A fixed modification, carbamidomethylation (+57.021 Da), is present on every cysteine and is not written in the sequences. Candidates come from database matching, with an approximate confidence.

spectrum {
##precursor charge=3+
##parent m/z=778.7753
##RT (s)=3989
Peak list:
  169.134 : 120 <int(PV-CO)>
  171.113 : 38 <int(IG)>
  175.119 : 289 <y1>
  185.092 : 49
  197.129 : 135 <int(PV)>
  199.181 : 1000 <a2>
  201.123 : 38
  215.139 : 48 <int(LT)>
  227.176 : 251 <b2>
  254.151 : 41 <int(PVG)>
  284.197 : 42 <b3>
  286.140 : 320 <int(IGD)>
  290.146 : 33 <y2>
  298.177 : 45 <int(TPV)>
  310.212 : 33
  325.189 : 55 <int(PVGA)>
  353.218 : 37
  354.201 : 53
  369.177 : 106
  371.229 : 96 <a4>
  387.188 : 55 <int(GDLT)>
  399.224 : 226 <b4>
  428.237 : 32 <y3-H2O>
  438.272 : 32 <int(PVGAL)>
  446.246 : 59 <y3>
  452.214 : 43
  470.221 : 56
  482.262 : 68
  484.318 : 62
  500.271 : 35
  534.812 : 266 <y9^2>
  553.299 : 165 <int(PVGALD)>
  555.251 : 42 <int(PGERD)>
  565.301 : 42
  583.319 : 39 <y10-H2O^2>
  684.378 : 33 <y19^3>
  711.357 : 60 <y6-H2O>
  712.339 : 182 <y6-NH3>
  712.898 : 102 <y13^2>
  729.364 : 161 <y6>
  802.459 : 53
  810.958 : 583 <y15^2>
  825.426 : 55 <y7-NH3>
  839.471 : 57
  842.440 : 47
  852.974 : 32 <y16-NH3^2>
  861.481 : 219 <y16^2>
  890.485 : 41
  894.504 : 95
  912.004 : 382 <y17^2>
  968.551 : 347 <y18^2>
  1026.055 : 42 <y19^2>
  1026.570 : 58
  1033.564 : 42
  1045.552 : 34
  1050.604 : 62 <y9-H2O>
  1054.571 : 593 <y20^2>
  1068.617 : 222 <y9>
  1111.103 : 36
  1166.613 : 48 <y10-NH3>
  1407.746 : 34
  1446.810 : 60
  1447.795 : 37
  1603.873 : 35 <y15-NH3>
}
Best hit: LIGDLTTPVGALDLLLPGERDR
Estimated confidence: high, 99%
Calculated monoisotopic mass: 2333.2955 Da
Precursor mass error: +3.7 ppm
Backbone bonds with an ion: 12 of 21
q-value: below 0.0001
Neutral mass: 2333.304 Da
Stretches of unproven order: P8-V9, G10-D13, P17-E19

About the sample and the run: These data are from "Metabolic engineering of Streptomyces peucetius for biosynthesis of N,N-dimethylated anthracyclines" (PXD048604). Sample from Streptomyces peucetius subsp. caesius. The peptides come from proteins digested with trypsin. Measured on Q Exactive HF (HCD).